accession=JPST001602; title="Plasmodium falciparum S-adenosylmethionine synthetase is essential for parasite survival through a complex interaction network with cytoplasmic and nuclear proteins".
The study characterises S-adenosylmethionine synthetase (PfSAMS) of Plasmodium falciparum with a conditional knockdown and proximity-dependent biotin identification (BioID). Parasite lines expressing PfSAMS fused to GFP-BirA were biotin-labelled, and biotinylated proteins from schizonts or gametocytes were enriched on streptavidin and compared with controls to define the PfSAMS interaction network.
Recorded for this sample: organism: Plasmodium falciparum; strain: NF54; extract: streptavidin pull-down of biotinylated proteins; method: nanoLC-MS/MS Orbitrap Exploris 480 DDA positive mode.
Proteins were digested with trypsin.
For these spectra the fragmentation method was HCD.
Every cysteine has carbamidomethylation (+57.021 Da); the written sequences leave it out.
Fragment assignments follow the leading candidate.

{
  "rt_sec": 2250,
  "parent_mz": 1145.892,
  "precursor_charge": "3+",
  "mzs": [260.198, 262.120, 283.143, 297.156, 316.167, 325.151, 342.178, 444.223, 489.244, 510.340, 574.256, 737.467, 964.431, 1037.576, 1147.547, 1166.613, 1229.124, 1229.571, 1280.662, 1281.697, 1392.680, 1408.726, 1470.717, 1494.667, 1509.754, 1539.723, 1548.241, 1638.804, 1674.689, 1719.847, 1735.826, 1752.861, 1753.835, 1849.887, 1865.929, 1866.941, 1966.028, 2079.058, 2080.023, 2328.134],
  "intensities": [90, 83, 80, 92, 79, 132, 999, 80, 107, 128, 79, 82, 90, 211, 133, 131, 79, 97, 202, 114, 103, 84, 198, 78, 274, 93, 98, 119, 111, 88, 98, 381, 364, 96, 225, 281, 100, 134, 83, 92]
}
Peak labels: y2 (260.198) | y4 (510.340) | y6 (737.467) | y9 (1037.576) | y10 (1166.613) | y11 (1280.662) | y12 (1408.726) | y13 (1509.754) | y14 (1638.804) | y15 (1752.861) | y16 (1865.929) | y18 (2079.058) | y24^2 (1392.680) | b3 (342.178) | b4 (489.244) | y15-NH3 (1735.826) | b3-NH3 (325.151) | internal-FN (262.120) | y16 iso1 (1866.941)
Proposed sequence: NNIFYDNVETFNVINETQNEGNENLHIIK
Reliability: confident
Share of listed intensity explained: 62% | Bonds covered: 15 of 28 | Residues the ladder does not order: N1-I3, D6-F11, N12-V13, G21-E23, N24-L25, H26-I27, I28-K29